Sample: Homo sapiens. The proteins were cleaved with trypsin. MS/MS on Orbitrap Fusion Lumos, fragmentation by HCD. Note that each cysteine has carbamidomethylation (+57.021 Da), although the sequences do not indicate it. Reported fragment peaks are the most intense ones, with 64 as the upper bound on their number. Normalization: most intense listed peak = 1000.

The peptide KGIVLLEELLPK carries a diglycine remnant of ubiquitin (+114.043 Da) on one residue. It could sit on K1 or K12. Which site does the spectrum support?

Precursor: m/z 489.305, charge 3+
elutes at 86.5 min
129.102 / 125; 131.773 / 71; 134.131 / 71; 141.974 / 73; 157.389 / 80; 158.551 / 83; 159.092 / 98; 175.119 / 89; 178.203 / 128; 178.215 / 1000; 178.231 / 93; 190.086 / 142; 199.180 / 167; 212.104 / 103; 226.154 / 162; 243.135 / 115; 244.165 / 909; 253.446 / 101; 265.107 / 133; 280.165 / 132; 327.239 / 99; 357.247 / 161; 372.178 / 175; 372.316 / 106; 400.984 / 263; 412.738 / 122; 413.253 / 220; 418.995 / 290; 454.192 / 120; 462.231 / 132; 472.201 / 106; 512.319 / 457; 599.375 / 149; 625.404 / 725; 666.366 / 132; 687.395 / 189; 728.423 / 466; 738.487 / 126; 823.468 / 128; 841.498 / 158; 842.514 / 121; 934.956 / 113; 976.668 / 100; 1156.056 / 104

The site is K1: K[+114.0429]GIVLLEELLPK. Localization to K1 is in line with y2+ at 244.165, b5+ at 625.404 and y6+ at 728.423; localization to K12 is not.

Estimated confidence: almost certain
Peaks accounted for: 129.102 = y1-H2O+; 226.154 = y2-H2O+; 243.135 = internal-LE; 244.165 = y2+; 357.247 = y3+; 372.178 = internal-LEE; 412.738 = y7-NH3++; 413.253 = b3+; 512.319 = b4+; 599.375 = y5+; 625.404 = b5+; 728.423 = y6+; 738.487 = b6+; 841.498 = y7+